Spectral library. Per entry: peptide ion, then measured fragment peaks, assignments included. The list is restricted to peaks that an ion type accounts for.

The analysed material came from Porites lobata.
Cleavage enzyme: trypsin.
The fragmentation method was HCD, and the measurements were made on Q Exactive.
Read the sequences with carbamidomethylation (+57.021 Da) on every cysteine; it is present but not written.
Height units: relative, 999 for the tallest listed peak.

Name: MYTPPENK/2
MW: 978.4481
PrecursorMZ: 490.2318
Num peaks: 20
70.066 328 imm. P
74.061 147 imm. T
84.045 120 imm. E-H2O
84.081 187 imm. K-NH3
102.055 113 imm. E
104.053 680 imm. M
129.102 426 y1-H2O
130.086 104 y1-NH3
136.076 303 imm. Y
147.113 563 y1
244.129 104 y4++
261.156 132 y2
267.116 999 a2
292.655 184 y5++
295.111 269 b2
334.173 105 y6-H2O++
396.158 83 b3
487.251 252 y4
584.303 592 y5
685.351 219 y6
Estimated confidence: 95%